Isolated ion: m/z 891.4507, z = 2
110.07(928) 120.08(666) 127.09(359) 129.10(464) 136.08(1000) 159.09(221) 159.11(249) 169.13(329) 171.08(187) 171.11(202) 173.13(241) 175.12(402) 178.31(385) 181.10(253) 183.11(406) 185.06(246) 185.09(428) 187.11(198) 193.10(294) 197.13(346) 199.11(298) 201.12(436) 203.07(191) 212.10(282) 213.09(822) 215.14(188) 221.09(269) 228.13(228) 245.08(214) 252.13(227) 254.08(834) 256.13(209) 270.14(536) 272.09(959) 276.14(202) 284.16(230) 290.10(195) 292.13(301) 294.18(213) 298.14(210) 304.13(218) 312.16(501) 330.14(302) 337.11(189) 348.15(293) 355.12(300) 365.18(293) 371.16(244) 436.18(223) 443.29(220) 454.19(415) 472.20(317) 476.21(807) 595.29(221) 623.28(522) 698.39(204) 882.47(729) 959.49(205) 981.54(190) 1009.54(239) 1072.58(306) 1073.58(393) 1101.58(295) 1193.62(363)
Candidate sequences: {"DSSVTVPDVPSYQFIK": "90%"}
Matched intensity: 37% | Bond coverage: 6 of 15 | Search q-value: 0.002 | Cleavage: one end was not made by the enzyme | Residues whose order the peaks leave open: D1-S2, V4-V6, P7-D8, P10-S11, Y12-K16
Peaks accounted for: imm F 120.08 | y1-H2O 129.10 | imm Y 136.08 | b2-H2O 185.06 | b2 203.07 | b3-H2O 272.09 | int. VPS 284.16 | b3 290.10 | int. VPD 312.16 | int. PSY-H2O 330.14 | int. PSY 348.15 | b4-H2O 371.16 | b5-H2O 472.20 | int. PSYQ 476.21 | int. PSYQF 623.28 | y5 698.39 | y7 882.47 | y8 981.54 | y10 1193.62

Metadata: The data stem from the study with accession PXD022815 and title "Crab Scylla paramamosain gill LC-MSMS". The sample comes from Scylla paramamosain. The digesting enzyme was trypsin. The peptide ions were fragmented by HCD; the mass spectrometer was Orbitrap Fusion Lumos.